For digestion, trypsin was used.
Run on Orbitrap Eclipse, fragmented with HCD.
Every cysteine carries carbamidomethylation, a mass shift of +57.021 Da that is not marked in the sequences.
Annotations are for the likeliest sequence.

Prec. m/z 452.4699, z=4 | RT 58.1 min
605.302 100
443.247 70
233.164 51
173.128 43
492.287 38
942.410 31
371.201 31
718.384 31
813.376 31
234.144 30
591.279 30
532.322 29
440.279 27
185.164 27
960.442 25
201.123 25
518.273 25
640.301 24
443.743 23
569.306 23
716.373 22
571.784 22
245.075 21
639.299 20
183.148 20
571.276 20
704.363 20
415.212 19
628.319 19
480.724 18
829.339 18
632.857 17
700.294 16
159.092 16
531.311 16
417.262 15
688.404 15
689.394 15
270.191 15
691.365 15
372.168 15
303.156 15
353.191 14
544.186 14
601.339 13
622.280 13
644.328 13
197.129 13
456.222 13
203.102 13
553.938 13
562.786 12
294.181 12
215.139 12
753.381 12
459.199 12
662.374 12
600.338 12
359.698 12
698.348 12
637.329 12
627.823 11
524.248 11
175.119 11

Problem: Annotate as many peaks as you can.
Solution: y5 (605.302), a2 (233.164), y3 (371.201), y6 (718.384), y2 (234.144), b8 (960.442), y4 (518.273), b6 (716.373), y7-H2O++ (415.212), b8++ (480.724), b3 (417.262), internal-SFH (372.168), y5++ (303.156), y3-H2O (353.191), internal-PSDED (544.186), b5 (601.339), internal-RPSD (456.222), y14+++ (553.938), internal-SFHS (459.199), y6++ (359.698)

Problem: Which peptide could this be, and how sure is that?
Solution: FLRPSDEDELSFHSK
Match confidence: confident

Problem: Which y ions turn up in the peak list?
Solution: y2, y3, y4, y5, y6 and y14.